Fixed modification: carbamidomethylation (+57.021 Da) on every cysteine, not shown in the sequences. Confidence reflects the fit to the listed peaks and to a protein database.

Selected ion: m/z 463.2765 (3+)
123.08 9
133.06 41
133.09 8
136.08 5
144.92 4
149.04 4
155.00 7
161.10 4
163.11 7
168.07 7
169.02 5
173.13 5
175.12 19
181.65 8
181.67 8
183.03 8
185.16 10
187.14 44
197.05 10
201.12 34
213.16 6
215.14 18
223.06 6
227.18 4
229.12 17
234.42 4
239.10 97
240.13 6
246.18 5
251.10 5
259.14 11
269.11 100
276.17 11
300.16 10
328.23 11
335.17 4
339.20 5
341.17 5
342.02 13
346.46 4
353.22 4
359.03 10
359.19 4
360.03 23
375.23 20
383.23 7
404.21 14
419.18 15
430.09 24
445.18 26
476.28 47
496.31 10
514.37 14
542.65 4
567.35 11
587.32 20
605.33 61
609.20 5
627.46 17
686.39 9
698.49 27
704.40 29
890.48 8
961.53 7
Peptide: TLLVASVVETVTR
Estimated confidence: confident
PTMs: none | Chemical formula: C61H110N16O20 | Share of listed intensity explained: 32% | Source protein: Phenolphthiocerol/phthiocerol polyketide synthase subunit C (ppsC, P96202) | Protein positions: 1326-1338 | Neutral mass: 1386.808 Da | Order not shown by the fragments: T1-L2, S6-V7
Peaks accounted for: 175.12 -> y1, 187.14 -> a2, 215.14 -> b2, 259.14 -> y2-NH3, 276.17 -> y2, 328.23 -> b3, 375.23 -> y3, 476.28 -> y4, 567.35 -> b6-H2O, 587.32 -> y5-H2O, 605.33 -> y5, 686.39 -> y6-H2O, 704.40 -> y6, 890.48 -> y8, 961.53 -> y9
Looks chimeric with: DLAILLLR (2+), giving 229.12 -> b2, 300.16 -> b3, 514.37 -> y4, 627.46 -> y5, 698.49 -> y6

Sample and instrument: The sample was prepared from Mycobacterium tuberculosis H37Rv. Proteins were proteolysed with trypsin. For these measurements the instrument was Orbitrap Eclipse.